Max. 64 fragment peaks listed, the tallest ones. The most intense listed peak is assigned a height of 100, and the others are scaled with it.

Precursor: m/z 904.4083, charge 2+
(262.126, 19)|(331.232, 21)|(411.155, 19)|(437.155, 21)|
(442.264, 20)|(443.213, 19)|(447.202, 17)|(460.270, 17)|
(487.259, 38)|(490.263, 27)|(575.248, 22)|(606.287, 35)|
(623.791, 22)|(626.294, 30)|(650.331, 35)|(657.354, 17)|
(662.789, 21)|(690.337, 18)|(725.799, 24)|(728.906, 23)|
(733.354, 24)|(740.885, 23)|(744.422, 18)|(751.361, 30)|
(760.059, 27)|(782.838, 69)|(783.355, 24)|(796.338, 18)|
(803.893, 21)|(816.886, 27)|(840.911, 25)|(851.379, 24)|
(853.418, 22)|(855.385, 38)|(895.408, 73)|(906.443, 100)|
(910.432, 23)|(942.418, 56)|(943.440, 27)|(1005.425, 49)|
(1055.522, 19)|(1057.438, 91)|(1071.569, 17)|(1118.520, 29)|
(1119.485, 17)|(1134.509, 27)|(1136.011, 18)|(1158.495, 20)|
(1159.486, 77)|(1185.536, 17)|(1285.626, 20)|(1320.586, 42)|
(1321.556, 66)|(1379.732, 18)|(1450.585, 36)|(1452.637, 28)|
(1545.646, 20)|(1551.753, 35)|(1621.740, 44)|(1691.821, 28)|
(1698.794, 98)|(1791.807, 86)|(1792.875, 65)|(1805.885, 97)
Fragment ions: 487.259 is b4; 490.263 is y3; 650.331 is b5; 725.799 is y11^2+; 733.354 is b6-18; 751.361 is b6; 855.385 is y6; 895.408 is p-18^2+; 942.418 is y7; 1057.438 is y8; 1158.495 is y9; 1321.556 is y10; 1450.585 is y11
First choice: MLLEYTDSSYDEK[+58.0055]R (70%) or something unlisted (30%)

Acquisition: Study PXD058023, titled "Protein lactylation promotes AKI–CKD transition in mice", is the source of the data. Sample: Mus musculus. Sample conditions: material: kidney. The digest was prepared with trypsin. Data were collected on timsTOF Pro. Peaks come from MaxQuant's processed lists, in which most multiply charged fragments are given as 1+.